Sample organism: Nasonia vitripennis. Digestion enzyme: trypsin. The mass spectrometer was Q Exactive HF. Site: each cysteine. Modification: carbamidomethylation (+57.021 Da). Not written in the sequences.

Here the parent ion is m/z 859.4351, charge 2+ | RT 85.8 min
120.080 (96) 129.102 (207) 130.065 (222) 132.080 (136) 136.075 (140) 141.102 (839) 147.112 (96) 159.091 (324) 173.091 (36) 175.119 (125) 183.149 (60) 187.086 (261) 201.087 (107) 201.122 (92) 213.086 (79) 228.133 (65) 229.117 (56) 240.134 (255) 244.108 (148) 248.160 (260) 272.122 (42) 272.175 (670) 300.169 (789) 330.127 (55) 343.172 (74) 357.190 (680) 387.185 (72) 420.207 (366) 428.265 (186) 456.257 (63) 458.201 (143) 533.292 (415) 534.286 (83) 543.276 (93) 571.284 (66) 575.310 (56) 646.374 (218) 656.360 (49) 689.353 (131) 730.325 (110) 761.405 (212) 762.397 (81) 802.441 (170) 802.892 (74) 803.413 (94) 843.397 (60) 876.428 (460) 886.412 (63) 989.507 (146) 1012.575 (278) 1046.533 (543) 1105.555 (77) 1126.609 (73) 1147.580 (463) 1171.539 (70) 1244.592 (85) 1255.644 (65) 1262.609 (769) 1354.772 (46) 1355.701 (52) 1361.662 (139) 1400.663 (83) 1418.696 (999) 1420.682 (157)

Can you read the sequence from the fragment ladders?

Precursor m/z = 859.4351, charge = 2+, neutral mass = 1716.856 Da.

From a start of water plus a proton (19.018), the y ions read from the C-terminal end:
y1 147.112: +128.094 = K
y2 248.160: +101.048 = T
y4 420.207: +172.047 = possibly D + G (order not shown)
y5 533.292: +113.085 = L/I
y6 646.374: +113.082 = L/I
y7 761.405: +115.031 = D
y8 876.428: +115.023 = D
y9 989.507: +113.079 = L/I
y10 1046.533: +57.026 = G
y11 1147.580: +101.047 = T
y12 1262.609: +115.029 = D
y13 1361.662: +99.053 = V
y14 1418.696: +57.034 = G
Subtract the last y ion from the whole peptide (MH+): 299.17 = possibly L/I + W (order not shown)

b series (read from the N-terminus; start 1.007, a proton):
b2 300.169: +299.162 = possibly L/I + W (order not shown)
b3 357.190: +57.021 = G
b4 456.257: +99.067 = V
b5 571.284: +115.027 = D

That gives [299.162]GVDTGLDDLL[172.047]TK; these steps do not settle the rest. L = Leu or Ile.

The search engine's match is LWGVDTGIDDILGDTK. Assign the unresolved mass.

The gap of 299.162 is LW, calculated 299.163.
The gap of 172.047 is GD, calculated 172.048.
The peptide's calculated mass is 1716.857 Da.

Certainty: 0.99
Peaks accounted for: 1418.70 is y14 | 300.17 is b2 | 1262.61 is y12 | 357.19 is b3 | 272.18 is a2 | 1046.53 is y10 | 1147.58 is y11 | 876.43 is y8 | 533.29 is y5 | 420.21 is y4 | 159.09 is imm W | 248.16 is y2 | 646.37 is y6 | 761.41 is y7 | 129.10 is y1-18 | 428.27 is a4 | 244.11 is int(WG) | 989.51 is y9 | 458.20 is int(WGVD) | 1361.66 is y13 | 147.11 is y1 | 201.12 is int(ID-28) | 1244.59 is y12-18 | 802.89 is y15(2+) | 343.17 is int(WGV) | 387.19 is int(DTGI) | 571.28 is b5 | 456.26 is b4 | 229.12 is int(ID) | 272.12 is int(GVD)